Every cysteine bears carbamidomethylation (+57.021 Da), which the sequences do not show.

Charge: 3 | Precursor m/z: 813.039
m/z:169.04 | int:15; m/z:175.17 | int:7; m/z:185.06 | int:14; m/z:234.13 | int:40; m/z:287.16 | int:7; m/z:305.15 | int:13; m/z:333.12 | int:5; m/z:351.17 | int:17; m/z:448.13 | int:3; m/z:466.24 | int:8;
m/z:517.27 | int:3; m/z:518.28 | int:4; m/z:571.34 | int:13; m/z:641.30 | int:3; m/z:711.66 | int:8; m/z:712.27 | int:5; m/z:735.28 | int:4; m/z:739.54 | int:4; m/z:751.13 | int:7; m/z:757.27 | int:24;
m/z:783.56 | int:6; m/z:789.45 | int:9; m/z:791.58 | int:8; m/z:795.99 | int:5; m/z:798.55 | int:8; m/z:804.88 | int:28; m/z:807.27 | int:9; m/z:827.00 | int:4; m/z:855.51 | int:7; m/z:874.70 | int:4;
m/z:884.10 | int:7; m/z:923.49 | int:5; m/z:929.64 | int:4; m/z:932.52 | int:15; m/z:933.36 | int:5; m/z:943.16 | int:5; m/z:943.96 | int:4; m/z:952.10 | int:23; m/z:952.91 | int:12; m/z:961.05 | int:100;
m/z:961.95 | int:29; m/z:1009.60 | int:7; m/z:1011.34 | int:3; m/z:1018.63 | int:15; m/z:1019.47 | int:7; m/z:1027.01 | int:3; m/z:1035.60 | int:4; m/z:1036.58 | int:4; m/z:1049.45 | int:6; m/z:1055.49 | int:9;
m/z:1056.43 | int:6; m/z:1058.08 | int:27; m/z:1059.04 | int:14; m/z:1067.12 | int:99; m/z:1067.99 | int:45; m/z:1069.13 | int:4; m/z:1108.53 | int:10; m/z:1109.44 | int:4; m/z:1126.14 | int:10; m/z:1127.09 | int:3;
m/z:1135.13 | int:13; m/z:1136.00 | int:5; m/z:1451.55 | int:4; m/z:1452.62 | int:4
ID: APK[+8.0142]PDGPGGGPGGSHMGGNYGDDR[+10.0083]R[+10.0083] (secure)
Elemental formula: C80[13C]18H149N25[15N]10O35S | Calculated mass: 2436.0983 Da | Backbone bonds with an ion: 12 of 24 | From protein: RNA-binding protein FUS (FUS, P35637) | Protein's organism: Homo sapiens | Precursor neutral mass: 2436.095 Da | Residues whose order the peaks leave open: A1-P2, P11-D22
Peak identities:
m/z:169.04 | int:15 | annotation:b2; m/z:175.17 | int:7 | annotation:none; m/z:185.06 | int:14 | annotation:y1; m/z:234.13 | int:40 | annotation:y3^2; m/z:287.16 | int:7 | annotation:b3-18; m/z:305.15 | int:13 | annotation:b3; m/z:333.12 | int:5 | annotation:y2-18; m/z:351.17 | int:17 | annotation:y2; m/z:448.13 | int:3 | annotation:y3-18; m/z:466.24 | int:8 | annotation:y3;
m/z:517.27 | int:3 | annotation:b5; m/z:518.28 | int:4 | annotation:b13-18^2; m/z:571.34 | int:13 | annotation:none; m/z:641.30 | int:3 | annotation:none; m/z:711.66 | int:8 | annotation:y22^3; m/z:712.27 | int:5 | annotation:none; m/z:735.28 | int:4 | annotation:none; m/z:739.54 | int:4 | annotation:none; m/z:751.13 | int:7 | annotation:none; m/z:757.27 | int:24 | annotation:y23^3 or a9;
m/z:783.56 | int:6 | annotation:none; m/z:789.45 | int:9 | annotation:y15-18^2 or y24^3; m/z:791.58 | int:8 | annotation:none; m/z:795.99 | int:5 | annotation:none; m/z:798.55 | int:8 | annotation:y15^2; m/z:804.88 | int:28 | annotation:none; m/z:807.27 | int:9 | annotation:prec-18^3; m/z:827.00 | int:4 | annotation:y16^2; m/z:855.51 | int:7 | annotation:y17^2; m/z:874.70 | int:4 | annotation:none;
m/z:884.10 | int:7 | annotation:y18^2; m/z:923.49 | int:5 | annotation:y19-18^2; m/z:929.64 | int:4 | annotation:none; m/z:932.52 | int:15 | annotation:y19^2; m/z:933.36 | int:5 | annotation:none; m/z:943.16 | int:5 | annotation:none; m/z:943.96 | int:4 | annotation:none; m/z:952.10 | int:23 | annotation:y20-18^2; m/z:952.91 | int:12 | annotation:none; m/z:961.05 | int:100 | annotation:y20^2;
m/z:961.95 | int:29 | annotation:none; m/z:1009.60 | int:7 | annotation:none; m/z:1011.34 | int:3 | annotation:y9-18; m/z:1018.63 | int:15 | annotation:y21^2; m/z:1019.47 | int:7 | annotation:none; m/z:1027.01 | int:3 | annotation:none; m/z:1035.60 | int:4 | annotation:none; m/z:1036.58 | int:4 | annotation:none; m/z:1049.45 | int:6 | annotation:none; m/z:1055.49 | int:9 | annotation:none;
m/z:1056.43 | int:6 | annotation:none; m/z:1058.08 | int:27 | annotation:y22-18^2; m/z:1059.04 | int:14 | annotation:none; m/z:1067.12 | int:99 | annotation:y22^2; m/z:1067.99 | int:45 | annotation:none; m/z:1069.13 | int:4 | annotation:none; m/z:1108.53 | int:10 | annotation:none; m/z:1109.44 | int:4 | annotation:none; m/z:1126.14 | int:10 | annotation:y23-18^2; m/z:1127.09 | int:3 | annotation:none;
m/z:1135.13 | int:13 | annotation:y23^2; m/z:1136.00 | int:5 | annotation:none; m/z:1451.55 | int:4 | annotation:none; m/z:1452.62 | int:4 | annotation:none

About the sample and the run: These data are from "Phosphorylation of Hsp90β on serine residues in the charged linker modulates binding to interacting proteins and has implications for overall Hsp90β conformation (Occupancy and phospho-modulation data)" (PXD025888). Biological source: Homo sapiens. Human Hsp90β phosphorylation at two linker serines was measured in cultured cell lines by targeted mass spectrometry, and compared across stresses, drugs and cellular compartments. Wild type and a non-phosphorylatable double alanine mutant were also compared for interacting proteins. The peptides were measured on Orbitrap Fusion. The fragment scans are low resolution (about ±0.5 m/z).